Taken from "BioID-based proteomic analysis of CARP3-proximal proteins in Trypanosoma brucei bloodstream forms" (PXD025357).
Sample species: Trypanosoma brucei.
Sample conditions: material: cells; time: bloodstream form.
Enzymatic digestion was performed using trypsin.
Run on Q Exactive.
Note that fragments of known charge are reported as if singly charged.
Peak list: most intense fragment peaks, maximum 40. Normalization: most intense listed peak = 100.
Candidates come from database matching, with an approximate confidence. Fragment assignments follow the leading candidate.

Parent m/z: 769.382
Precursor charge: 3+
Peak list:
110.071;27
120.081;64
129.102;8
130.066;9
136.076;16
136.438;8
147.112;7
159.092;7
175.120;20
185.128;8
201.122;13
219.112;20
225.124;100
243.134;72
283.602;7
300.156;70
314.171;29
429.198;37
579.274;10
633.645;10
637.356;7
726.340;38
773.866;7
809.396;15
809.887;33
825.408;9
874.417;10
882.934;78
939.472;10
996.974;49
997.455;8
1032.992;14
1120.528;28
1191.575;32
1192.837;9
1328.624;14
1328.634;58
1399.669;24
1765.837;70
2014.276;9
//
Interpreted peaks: 225.124 (b2-H2O); 882.934 (y16 2+); 243.134 (b2); 300.156 (internal LAD); 120.081 (F immonium); 1328.634 (y12); 996.974 (y18 2+); 726.340 (y6); 429.198 (b4); 1191.575 (y11); 314.171 (b3); 1120.528 (y10); 110.071 (H immonium); 1399.669 (y13); 219.112 (internal FA); 175.120 (y1); 809.396 (y15 2+); 939.472 (y17 2+); 579.274 (y5); 874.417 (y16-NH3 2+); 825.408 (y7); 185.128 (internal LA); 773.866 (y14 2+)
Shortlist:
1. (ac)-SLADIFAFAHATGHVFSTSER (confidence 0.99)
PTMs: acetylation on the N-terminus | Chemical formula: C104H152N28O32 | Matched intensity: 77% | Backbone bonds with an ion: 14 of 20 | From protein: Radial spoke head protein 9 homolog (Tb11.02.0140, Q386Q6) | Location: 2-22 | Residues whose order the peaks leave open: S1-L2, T12-H14, S17-E20